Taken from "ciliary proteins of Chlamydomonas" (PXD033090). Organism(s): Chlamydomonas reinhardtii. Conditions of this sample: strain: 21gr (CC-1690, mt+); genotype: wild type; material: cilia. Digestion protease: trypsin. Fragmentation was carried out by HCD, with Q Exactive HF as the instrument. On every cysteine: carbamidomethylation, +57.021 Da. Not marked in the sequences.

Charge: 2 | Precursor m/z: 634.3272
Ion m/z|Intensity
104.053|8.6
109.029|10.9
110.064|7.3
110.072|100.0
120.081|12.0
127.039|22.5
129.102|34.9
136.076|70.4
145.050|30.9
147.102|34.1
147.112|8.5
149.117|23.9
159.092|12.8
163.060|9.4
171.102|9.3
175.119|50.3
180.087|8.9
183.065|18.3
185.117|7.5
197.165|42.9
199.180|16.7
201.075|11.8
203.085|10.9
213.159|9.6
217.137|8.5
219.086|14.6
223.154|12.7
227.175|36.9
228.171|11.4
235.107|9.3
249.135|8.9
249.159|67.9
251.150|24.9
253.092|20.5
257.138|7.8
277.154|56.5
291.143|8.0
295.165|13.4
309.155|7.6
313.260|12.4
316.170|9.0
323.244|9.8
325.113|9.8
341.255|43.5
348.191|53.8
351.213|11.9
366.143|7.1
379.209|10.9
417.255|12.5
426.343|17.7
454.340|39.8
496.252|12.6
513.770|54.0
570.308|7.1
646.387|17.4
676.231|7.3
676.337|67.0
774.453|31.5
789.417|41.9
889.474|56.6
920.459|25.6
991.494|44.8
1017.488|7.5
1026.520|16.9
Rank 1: LYAMLGSDNKR
P(correct): 99%
Matched intensity: 35% | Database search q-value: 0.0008 | Precursor neutral mass: 1266.640 Da | Stretches of unproven order: L1-Y2, G6-D8, N9-K10
Peak assignments: 175.119: y1 +R | 417.255: y3 +NK | 676.337: y6 +GSD | 789.417: y7 +L | 920.459: y8 +M | 991.494: y9 +A | 496.252: y9 2+ | 277.154: b2 +LY | 348.191: b3 +A | 249.159: a2 | 316.170: int(AML) | 104.053: immonium M | 136.076: immonium Y